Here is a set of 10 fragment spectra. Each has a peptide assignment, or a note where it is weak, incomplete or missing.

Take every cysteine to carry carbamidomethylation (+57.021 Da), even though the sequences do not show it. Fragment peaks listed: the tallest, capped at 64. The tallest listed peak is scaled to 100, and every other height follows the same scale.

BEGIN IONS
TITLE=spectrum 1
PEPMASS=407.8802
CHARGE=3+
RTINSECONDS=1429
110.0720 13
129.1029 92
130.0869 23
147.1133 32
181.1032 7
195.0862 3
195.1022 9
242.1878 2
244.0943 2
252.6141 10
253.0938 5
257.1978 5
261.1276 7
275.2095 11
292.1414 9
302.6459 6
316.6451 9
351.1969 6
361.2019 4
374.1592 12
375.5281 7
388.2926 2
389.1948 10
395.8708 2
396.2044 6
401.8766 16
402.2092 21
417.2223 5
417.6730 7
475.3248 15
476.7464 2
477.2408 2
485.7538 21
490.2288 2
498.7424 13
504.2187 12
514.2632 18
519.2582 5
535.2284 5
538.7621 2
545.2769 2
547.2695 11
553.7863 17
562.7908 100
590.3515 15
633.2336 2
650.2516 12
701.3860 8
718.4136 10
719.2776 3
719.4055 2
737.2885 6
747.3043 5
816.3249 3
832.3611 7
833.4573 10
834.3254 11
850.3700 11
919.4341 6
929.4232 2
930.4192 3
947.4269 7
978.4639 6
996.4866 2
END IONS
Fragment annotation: 147.1133 = y1, 275.2095 = y2, 388.2926 = y3, 475.3248 = y4, 590.3515 = y5, 718.4136 = y6, 417.2223 = y7(2+), 485.7538 = y8(2+), 514.2632 = y9(2+), 562.7908 = y10(2+), 375.5281 = y10(3+), 389.1948 = b4, 195.1022 = b4(2+), 504.2187 = b5, 252.6141 = b5(2+), 316.6451 = b6(2+), 747.3043 = b7, 374.1592 = b7(2+), 417.6730 = b8(2+), 947.4269 = b9, 129.1029 = y1-H2O, 130.0869 = y1-NH3, 257.1978 = y2-H2O, 701.3860 = y6-NH3, 351.1969 = y6-NH3(2+), 476.7464 = y8-H2O(2+), 477.2408 = y8-NH3(2+), 553.7863 = y10-H2O(2+), 816.3249 = b8-H2O, 929.4232 = b9-H2O, 361.2019 = a4, 919.4341 = a9, 401.8766 = precursor-H2O(3+), 402.2092 = precursor-NH3(3+), 195.0862 = int(GH), 242.1878 = int(LK), 244.0943 = int(DQ), 253.0938 = int(HD), 292.1414 = int(PGH), 535.2284 = int(PGHDQ), 650.2516 = int(PGHDQD), 110.0720 = imm(H), 930.4192 = b9-H2O 13C
Proposed peptide: PPGHDQDSLKK
Confidence: firm

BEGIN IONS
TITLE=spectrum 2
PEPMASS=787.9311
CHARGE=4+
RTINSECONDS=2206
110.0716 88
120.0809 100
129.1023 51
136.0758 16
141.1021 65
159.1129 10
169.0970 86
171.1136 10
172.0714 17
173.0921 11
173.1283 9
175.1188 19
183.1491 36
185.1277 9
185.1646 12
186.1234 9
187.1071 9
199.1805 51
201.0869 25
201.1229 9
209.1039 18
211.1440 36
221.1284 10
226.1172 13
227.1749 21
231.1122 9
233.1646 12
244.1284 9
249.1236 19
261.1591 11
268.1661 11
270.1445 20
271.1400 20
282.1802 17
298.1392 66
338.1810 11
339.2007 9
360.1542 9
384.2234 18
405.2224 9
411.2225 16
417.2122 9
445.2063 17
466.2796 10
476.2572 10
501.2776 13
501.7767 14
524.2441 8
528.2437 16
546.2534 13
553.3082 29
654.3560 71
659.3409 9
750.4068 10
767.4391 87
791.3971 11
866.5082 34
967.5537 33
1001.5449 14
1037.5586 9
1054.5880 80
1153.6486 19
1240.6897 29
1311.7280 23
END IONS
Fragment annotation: 175.1188 = y1, 338.1810 = y2, 466.2796 = y3, 553.3082 = y4, 654.3560 = y5, 767.4391 = y6, 384.2234 = y6(2+), 866.5082 = y7, 967.5537 = y8, 1054.5880 = y9, 1153.6486 = y10, 1240.6897 = y11, 1311.7280 = y12, 211.1440 = b2, 282.1802 = b3, 411.2225 = b4, 659.3409 = b6, 750.4068 = y6-NH3, 1037.5586 = y9-NH3, 183.1491 = a2, 141.1021 = int(PA-CO), 159.1129 = int(SV-CO), 169.0970 = int(PA), 171.1136 = int(AV), 173.0921 = int(AE-CO), 173.1283 = int(SL-CO), 185.1277 = int(LA), 187.1071 = int(SV), 201.0869 = int(AE), 201.1229 = int(SL), 209.1039 = int(HA), 221.1284 = int(FT-CO), 231.1122 = int(FT-H2O), 233.1646 = int(FL-CO), 244.1284 = int(DK), 249.1236 = int(FT), 261.1591 = int(FL), 268.1661 = int(PAV), 270.1445 = int(TPA), 298.1392 = int(PAE), 405.2224 = int(PAVH), 417.2122 = int(FTPA), 445.2063 = int(PAEF), 476.2572 = int(PAVHA), 546.2534 = int(PAEFT), 110.0716 = imm(H), 120.0809 = imm(F), 136.0758 = imm(Y)
Proposed peptide: LPAEFTPAVHASLDKFLASVSTVLTSKYR
Confidence: firm

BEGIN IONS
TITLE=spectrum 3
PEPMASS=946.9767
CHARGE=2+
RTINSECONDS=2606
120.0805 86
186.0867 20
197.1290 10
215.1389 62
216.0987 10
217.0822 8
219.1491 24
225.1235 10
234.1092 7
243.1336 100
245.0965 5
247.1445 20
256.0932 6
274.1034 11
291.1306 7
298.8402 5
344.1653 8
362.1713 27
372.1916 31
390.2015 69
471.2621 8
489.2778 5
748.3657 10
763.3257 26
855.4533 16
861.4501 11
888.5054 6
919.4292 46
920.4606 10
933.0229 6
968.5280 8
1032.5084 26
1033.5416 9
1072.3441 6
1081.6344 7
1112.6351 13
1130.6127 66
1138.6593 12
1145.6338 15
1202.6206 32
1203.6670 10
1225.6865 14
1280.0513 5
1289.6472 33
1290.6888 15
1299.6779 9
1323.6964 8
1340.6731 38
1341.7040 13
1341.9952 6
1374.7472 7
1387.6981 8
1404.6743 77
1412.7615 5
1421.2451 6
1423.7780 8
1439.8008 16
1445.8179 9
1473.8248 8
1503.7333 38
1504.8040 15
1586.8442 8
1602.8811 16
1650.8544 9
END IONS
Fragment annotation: 234.1092 = y2, 291.1306 = y3, 763.3257 = y7, 919.4292 = y8, 1032.5084 = y9, 1202.6206 = y11, 1289.6472 = y12, 1404.6743 = y13, 1503.7333 = y14, 243.1336 = b2, 390.2015 = b3, 489.2778 = b4, 748.3657 = b7, 861.4501 = b8, 1130.6127 = b10, 216.0987 = y2-H2O, 217.0822 = y2-NH3, 274.1034 = y3-NH3, 1340.6731 = y13-CH4SO, 225.1235 = b2-H2O, 372.1916 = b3-H2O, 471.2621 = b4-H2O, 215.1389 = a2, 186.0867 = int(GQ), 219.1491 = int(FV-CO), 245.0965 = int(PM(ox)), 247.1445 = int(FV), 344.1653 = int(PM(ox)V), 362.1713 = int(FVD), 120.0805 = imm(F)
Proposed peptide: ELFVDSGLLRPM(ox)VEGQS
Confidence: firm

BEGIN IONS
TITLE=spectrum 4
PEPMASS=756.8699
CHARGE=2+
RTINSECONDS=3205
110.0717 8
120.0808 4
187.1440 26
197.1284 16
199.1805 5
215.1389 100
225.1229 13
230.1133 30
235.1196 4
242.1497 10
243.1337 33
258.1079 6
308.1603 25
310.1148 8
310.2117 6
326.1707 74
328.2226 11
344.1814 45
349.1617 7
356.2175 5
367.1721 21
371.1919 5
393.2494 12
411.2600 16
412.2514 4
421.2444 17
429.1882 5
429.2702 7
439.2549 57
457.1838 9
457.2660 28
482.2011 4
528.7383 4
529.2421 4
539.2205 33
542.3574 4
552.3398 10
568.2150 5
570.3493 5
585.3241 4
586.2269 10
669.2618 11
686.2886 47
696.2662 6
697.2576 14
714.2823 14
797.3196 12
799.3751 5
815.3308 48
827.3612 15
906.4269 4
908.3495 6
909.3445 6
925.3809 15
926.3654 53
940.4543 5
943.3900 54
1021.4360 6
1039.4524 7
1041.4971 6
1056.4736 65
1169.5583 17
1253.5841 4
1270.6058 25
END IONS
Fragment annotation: 230.1133 = y2, 367.1721 = y3, 482.2011 = y4, 539.2205 = y5, 686.2886 = y6, 815.3308 = y7, 943.3900 = y8, 1056.4736 = y9, 528.7383 = y9(2+), 1169.5583 = y10, 1270.6058 = y11, 243.1337 = b2, 344.1814 = b3, 457.2660 = b4, 570.3493 = b5, 349.1617 = y3-H2O, 669.2618 = y6-NH3, 797.3196 = y7-H2O, 925.3809 = y8-H2O, 926.3654 = y8-NH3, 1039.4524 = y9-NH3, 1253.5841 = y11-NH3, 225.1229 = b2-H2O, 326.1707 = b3-H2O, 439.2549 = b4-H2O, 552.3398 = b5-H2O, 215.1389 = a2, 429.2702 = a4, 542.3574 = a5, 235.1196 = int(HP), 242.1497 = int(LQ), 258.1079 = int(QE), 310.1148 = int(GDH), 310.2117 = int(ITL-H2O), 328.2226 = int(ITL), 371.1919 = int(LQE), 457.1838 = int(FGDH), 110.0717 = imm(H), 120.0808 = imm(F), 529.2421 = y9(2+) 13C
Proposed peptide: EITLLQEFGDHPN
Confidence: firm

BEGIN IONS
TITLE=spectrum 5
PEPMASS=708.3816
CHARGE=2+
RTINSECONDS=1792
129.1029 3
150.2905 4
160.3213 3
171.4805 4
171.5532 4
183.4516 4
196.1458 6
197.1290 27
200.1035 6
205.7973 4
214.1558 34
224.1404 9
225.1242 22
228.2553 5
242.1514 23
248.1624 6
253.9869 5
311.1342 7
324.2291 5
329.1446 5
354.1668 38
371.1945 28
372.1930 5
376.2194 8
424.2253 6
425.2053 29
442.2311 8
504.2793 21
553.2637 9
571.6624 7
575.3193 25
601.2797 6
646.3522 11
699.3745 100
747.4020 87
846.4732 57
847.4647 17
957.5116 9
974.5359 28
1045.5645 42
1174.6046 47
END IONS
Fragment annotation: 248.1624 = y2, 376.2194 = y4, 504.2793 = y5, 575.3193 = y6, 646.3522 = y7, 747.4020 = y8, 846.4732 = y9, 974.5359 = y10, 1045.5645 = y11, 1174.6046 = y12, 242.1514 = b2, 371.1945 = b3, 442.2311 = b4, 129.1029 = y1-H2O, 957.5116 = y10-NH3, 224.1404 = b2-H2O, 225.1242 = b2-NH3, 354.1668 = b3-NH3, 424.2253 = b4-H2O, 425.2053 = b4-NH3, 553.2637 = b5-NH3, 214.1558 = a2, 699.3745 = precursor-H2O(2+), 200.1035 = int(AQ), 311.1342 = int(EAQ-H2O), 329.1446 = int(EAQ)
Proposed peptide: QLEAQVTAAQGATK
Confidence: firm

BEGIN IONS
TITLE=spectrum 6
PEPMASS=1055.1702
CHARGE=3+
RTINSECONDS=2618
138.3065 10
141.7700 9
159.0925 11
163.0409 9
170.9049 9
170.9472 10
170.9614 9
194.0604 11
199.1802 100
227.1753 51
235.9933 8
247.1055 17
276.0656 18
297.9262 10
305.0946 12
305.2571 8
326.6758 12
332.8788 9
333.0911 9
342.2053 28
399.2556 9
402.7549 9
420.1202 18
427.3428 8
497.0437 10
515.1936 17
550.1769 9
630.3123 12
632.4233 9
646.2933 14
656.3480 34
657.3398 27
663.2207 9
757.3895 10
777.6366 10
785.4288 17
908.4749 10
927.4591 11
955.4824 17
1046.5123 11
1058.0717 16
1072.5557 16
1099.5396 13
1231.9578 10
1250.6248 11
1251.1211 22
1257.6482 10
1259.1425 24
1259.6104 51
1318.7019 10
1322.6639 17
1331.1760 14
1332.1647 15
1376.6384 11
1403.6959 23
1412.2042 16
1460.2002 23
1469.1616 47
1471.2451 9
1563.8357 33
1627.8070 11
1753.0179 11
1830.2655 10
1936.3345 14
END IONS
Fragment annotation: 247.1055 = y2, 785.4288 = y7, 1259.6104 = y21(2+), 1469.1616 = y25(2+), 227.1753 = b2, 342.2053 = b3, 646.2933 = b6, 1250.6248 = y21-H2O(2+), 1251.1211 = y21-NH3(2+), 199.1802 = a2, 305.0946 = int(CGS), 333.0911 = int(DCG), 420.1202 = int(DCGS), 159.0925 = imm(W)
Proposed peptide: ILDCGSPDIEVHTYPFGWYQKPIAQ(deam)NN
Confidence: speculative
Also possible: ILDCGSPDIEVHTYPFGWYQ(deam)KPIAQNN (speculative); ILDCGSPDIEVHTYPFGWYQKPIAQNN picked at isotope +1 (speculative)

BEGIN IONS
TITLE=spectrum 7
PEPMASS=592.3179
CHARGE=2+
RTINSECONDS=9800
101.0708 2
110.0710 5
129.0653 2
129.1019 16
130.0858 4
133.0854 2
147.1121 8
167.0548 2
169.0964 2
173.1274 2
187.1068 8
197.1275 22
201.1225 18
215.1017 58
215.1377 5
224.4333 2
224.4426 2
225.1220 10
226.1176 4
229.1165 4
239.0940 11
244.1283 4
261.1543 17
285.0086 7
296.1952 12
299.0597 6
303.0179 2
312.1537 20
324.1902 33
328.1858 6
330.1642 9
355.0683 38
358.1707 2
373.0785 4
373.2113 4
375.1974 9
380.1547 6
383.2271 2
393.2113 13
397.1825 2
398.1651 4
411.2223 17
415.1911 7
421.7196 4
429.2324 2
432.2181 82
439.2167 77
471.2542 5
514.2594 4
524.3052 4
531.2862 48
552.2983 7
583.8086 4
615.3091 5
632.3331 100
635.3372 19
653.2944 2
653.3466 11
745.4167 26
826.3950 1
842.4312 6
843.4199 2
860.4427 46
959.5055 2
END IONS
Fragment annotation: 147.1121 = y1, 261.1543 = y2, 375.1974 = y3, 432.2181 = y4, 531.2862 = y5, 632.3331 = y6, 745.4167 = y7, 373.2113 = y7(2+), 860.4427 = y8, 959.5055 = y9, 225.1220 = b2, 324.1902 = b3, 439.2167 = b4, 552.2983 = b5, 653.3466 = b6, 129.1019 = y1-H2O, 130.0858 = y1-NH3, 244.1283 = y2-NH3, 358.1707 = y3-NH3, 415.1911 = y4-NH3, 514.2594 = y5-NH3, 615.3091 = y6-NH3, 842.4312 = y8-H2O, 843.4199 = y8-NH3, 421.7196 = y8-H2O(2+), 471.2542 = y9-H2O(2+), 635.3372 = b6-H2O, 197.1275 = a2, 296.1952 = a3, 411.2223 = a4, 524.3052 = a5, 583.8086 = precursor-NH3(2+), 173.1274 = int(TV-CO), 187.1068 = int(VD-CO), 201.1225 = int(TV), 215.1017 = int(VD), 215.1377 = int(LT), 229.1165 = int(DL), 312.1537 = int(DLT-H2O), 328.1858 = int(IVD), 330.1642 = int(DLT), 429.2324 = int(VDLT), 101.0708 = imm(Q)
Proposed peptide: (pyro)-QIVDLTVGNNK
Confidence: firm

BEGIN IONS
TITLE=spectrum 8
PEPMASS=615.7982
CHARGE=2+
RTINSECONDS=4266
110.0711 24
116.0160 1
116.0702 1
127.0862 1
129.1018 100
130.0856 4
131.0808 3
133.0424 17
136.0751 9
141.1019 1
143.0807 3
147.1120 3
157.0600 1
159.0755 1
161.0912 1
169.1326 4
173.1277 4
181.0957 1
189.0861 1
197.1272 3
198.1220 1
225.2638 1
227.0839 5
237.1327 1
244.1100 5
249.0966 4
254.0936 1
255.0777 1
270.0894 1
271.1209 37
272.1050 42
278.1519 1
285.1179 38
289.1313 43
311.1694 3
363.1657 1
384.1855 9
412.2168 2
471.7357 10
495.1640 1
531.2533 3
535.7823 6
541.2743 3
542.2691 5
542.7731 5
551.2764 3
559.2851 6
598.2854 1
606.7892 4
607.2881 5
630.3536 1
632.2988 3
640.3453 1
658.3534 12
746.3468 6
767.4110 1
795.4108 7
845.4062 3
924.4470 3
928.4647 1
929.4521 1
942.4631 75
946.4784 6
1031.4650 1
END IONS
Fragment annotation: 285.1179 = y2, 384.1855 = y3, 531.2533 = y4, 632.2988 = y5, 746.3468 = y6, 845.4062 = y7, 942.4631 = y8, 471.7357 = y8(2+), 535.7823 = y9(2+), 289.1313 = b2, 946.4784 = b8, 542.2691 = b9(2+), 924.4470 = y8-H2O, 271.1209 = b2-H2O, 272.1050 = b2-NH3, 928.4647 = b8-H2O, 929.4521 = b8-NH3, 133.0424 = a1, 606.7892 = precursor-H2O(2+), 607.2881 = precursor-NH3(2+), 169.1326 = int(PV-CO), 197.1272 = int(PV), 237.1327 = int(VH), 311.1694 = int(PVN), 363.1657 = int(NTF), 412.2168 = int(PVNT), 559.2851 = int(PVNTF), 658.3534 = int(PVNTFV), 110.0711 = imm(H), 542.7731 = b9(2+) 13C
Proposed peptide: CKPVNTFVHE
Confidence: firm

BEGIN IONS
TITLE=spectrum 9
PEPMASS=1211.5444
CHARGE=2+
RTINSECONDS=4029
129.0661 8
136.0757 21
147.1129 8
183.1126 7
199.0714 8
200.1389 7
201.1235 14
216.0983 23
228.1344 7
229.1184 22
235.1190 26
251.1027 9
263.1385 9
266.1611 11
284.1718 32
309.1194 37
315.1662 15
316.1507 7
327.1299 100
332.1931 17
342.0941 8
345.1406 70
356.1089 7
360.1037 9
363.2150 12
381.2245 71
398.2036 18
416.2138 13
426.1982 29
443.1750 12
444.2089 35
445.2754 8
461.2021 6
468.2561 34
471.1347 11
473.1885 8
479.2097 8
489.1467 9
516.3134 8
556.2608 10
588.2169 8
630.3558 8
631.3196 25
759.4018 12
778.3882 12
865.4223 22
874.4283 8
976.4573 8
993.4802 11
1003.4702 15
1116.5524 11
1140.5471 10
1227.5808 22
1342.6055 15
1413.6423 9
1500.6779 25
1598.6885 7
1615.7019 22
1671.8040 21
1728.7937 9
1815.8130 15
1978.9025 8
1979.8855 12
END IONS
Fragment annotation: 147.1129 = y1, 284.1718 = y2, 381.2245 = y3, 468.2561 = y4, 631.3196 = y5, 778.3882 = y6, 865.4223 = y7, 993.4802 = y8, 1140.5471 = y9, 1227.5808 = y10, 1342.6055 = y11, 1413.6423 = y12, 1500.6779 = y13, 1615.7019 = y14, 1728.7937 = y15, 1815.8130 = y16, 345.1406 = b3, 444.2089 = b4, 266.1611 = y2-H2O, 363.2150 = y3-H2O, 976.4573 = y8-NH3, 1598.6885 = y14-NH3, 199.0714 = b2-H2O, 327.1299 = b3-H2O, 426.1982 = b4-H2O, 416.2138 = a4, 183.1126 = int(SL-H2O), 200.1389 = int(QV-CO), 201.1235 = int(SL), 216.0983 = int(SQ), 228.1344 = int(QV), 229.1184 = int(LD), 235.1190 = int(PH), 251.1027 = int(YS), 263.1385 = int(VY), 315.1662 = int(SQV), 316.1507 = int(SLD), 136.0757 = imm(Y)
Proposed peptide: ESQVYSLDSADSFQSFYSPHK
Confidence: firm

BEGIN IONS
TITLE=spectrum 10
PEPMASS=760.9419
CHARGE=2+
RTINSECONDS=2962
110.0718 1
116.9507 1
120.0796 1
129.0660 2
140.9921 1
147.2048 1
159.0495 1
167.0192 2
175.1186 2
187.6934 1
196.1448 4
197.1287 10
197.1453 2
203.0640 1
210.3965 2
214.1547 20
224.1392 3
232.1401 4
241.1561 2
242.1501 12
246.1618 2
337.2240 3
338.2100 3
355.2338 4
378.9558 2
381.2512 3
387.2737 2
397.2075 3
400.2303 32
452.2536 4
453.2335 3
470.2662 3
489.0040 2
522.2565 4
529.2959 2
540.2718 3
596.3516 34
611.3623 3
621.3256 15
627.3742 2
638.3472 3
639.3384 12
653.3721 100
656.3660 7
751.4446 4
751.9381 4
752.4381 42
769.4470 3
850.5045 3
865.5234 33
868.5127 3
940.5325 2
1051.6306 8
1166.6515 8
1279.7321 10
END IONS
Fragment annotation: 175.1186 = y1, 232.1401 = y2, 400.2303 = y4, 596.3516 = y6, 653.3721 = y7, 752.4381 = y8, 865.5234 = y9, 1051.6306 = y11, 1166.6515 = y12, 1279.7321 = y13, 242.1501 = b2, 355.2338 = b3, 656.3660 = b6, 769.4470 = b7, 868.5127 = b8, 224.1392 = b2-H2O, 337.2240 = b3-H2O, 338.2100 = b3-NH3, 452.2536 = b4-H2O, 453.2335 = b4-NH3, 638.3472 = b6-H2O, 639.3384 = b6-NH3, 850.5045 = b8-H2O, 214.1547 = a2, 751.9381 = precursor-H2O(2+), 129.0660 = int(AG), 197.1287 = int(PV), 203.0640 = int(DS)
Proposed peptide: QILDSVLVGPVPAGR
Confidence: firm

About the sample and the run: The sample material stems from Homo sapiens. Fragmentation used: HCD.